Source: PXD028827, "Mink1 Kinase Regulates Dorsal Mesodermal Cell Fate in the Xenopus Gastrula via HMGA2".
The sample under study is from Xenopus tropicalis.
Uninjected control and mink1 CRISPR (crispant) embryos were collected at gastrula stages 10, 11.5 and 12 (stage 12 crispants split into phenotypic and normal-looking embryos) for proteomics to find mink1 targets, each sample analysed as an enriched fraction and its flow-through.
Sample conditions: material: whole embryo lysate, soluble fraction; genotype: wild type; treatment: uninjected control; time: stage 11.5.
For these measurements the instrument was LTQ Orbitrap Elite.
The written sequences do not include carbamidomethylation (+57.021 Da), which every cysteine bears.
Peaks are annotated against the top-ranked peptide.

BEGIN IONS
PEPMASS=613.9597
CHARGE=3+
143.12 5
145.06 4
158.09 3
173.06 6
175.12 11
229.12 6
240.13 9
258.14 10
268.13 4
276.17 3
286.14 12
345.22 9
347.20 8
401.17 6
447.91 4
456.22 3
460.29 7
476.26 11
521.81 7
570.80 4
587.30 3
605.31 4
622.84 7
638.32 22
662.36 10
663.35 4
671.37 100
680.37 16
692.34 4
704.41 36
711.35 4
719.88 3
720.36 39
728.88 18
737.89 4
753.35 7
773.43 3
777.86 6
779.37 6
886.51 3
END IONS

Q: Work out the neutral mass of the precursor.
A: 1838.857 Da, obtained as 3 × (m/z − 1.00728).

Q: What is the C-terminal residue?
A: R, arginine.

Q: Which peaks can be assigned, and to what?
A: y1 = 175.12 | y2 = 276.17 | y3 = 347.20 | y4 = 460.29 | y6 = 704.41 | y9++ = 570.80 | y12++ = 720.36 | y13++ = 777.86 | b2 = 173.06 | b3 = 286.14 | b4 = 401.17 | y1-NH3 = 158.09 | y7-H3PO4 = 773.43 | y8-H3PO4 = 886.51 | y9-H3PO4++ = 521.81 | y11-H3PO4++ = 622.84 | y12-H3PO4++ = 671.37 | y12-H2O++ = 711.35 | y13-H3PO4++ = 728.88 | b3-H2O = 268.13 | a2 = 145.06 | a3 = 258.14 | int(ID) = 229.12 | int(PSDR) = 456.22

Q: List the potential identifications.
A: DGIDPSDRLS[Phospho]PFLATR
ID confidence: 99%

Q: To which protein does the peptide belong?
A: TBC1 domain family member 24 (tbc1d24, Q08CX5), residues 466 to 481.

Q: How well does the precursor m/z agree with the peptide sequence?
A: m/z (calc) = 613.9594; error = +0.5 ppm.

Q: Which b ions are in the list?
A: b2, b3 and b4.